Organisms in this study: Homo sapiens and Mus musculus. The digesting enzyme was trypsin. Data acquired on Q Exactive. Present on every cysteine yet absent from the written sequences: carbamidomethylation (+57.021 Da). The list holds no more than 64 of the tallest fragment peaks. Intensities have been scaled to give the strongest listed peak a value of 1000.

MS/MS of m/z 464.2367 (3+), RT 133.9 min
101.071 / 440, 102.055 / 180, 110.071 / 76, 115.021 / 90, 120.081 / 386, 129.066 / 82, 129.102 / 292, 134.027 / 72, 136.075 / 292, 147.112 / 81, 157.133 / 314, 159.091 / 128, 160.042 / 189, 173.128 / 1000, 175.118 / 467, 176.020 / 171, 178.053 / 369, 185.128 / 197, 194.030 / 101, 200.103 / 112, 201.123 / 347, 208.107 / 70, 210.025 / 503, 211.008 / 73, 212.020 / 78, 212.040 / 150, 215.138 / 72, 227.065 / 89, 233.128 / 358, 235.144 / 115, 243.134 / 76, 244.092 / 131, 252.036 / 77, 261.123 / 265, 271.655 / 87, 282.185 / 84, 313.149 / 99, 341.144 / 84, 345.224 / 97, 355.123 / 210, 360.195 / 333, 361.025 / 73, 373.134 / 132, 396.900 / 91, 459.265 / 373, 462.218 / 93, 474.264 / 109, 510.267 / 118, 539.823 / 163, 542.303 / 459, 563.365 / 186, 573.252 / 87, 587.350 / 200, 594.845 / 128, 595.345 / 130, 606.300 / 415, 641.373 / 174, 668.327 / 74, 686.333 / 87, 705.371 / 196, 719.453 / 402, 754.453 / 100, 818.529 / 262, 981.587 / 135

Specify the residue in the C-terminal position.
R = arginine.

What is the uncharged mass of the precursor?
1389.688 Da, obtained as 3 × (m/z − 1.00728).

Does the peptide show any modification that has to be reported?
Yes. Modification(s): oxidation on M8.

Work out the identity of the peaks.
y1 = 175.118; y3 = 360.195; y4 = 459.265; y5 = 606.300; y6 = 705.371; b2 = 201.123; b5 = 573.252; b6 = 686.333; y5-CH4SO = 542.303; y6-CH4SO = 641.373; y7-CH4SO = 754.453; b6-H2O = 668.327; a2 = 173.128; internal EDQ-H2O = 355.123; internal EDQ = 373.134; imm. Q = 101.071; imm. E = 102.055

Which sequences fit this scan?
SLEDQLVM[+15.9949]VGQR
Estimated confidence: very high